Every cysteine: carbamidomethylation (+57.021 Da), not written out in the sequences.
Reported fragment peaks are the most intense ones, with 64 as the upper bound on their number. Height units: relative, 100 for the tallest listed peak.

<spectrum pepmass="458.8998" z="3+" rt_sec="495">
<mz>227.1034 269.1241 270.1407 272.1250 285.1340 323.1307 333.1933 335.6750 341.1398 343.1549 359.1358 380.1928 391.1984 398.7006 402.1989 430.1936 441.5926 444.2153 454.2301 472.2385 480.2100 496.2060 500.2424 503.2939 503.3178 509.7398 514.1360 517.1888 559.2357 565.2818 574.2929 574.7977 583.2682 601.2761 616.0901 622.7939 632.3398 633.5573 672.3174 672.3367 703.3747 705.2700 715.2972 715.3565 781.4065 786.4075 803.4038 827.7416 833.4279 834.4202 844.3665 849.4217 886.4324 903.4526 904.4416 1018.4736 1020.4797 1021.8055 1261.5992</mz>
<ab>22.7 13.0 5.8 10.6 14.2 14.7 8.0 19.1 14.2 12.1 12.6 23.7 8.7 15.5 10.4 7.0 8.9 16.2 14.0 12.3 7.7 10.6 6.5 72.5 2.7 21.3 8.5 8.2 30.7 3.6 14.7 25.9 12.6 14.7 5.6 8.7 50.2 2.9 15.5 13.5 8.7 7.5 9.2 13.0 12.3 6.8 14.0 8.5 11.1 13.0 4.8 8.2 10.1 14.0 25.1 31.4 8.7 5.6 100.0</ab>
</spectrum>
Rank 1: LDKDAEAEAKER - 99%
Modified residues: none; Molecular formula: C56H95N17O23; Precursor error: -0.8 ppm; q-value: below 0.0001; Protein match: Protein translocase subunit SecA (secA, A0A1M5JL05); Residues: 464-475; Neutral mass: 1373.678 Da; Residues the ladder does not order: D2-K3, A5-E6, A9-R12
Fragment ions: 503.2939 [y4]; 632.3398 [y5 +E]; 703.3747 [y6 +A]; 903.4526 [y8 +AE]; 1018.4736 [y9 +D]; 509.7398 [y9^2]; 1261.5992 [y11 +DK]; 472.2385 [b4]; 672.3174 [b6 +AE]; 886.4324 [y8-NH3]; 565.2818 [y10-NH3^2]; 622.7939 [y11-NH3^2]; 454.2301 [b4-H2O]; 272.1250 [int. AEA]; 430.1936 [int. DKDA]

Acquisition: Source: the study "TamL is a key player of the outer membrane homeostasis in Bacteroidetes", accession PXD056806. Origin (species): Flavobacterium johnsoniae. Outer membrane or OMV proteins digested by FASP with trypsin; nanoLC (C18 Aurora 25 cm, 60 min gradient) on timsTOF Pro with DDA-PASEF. Sample conditions: medium: CYE medium. Peptides were produced with trypsin as the protease. Run on timsTOF Pro.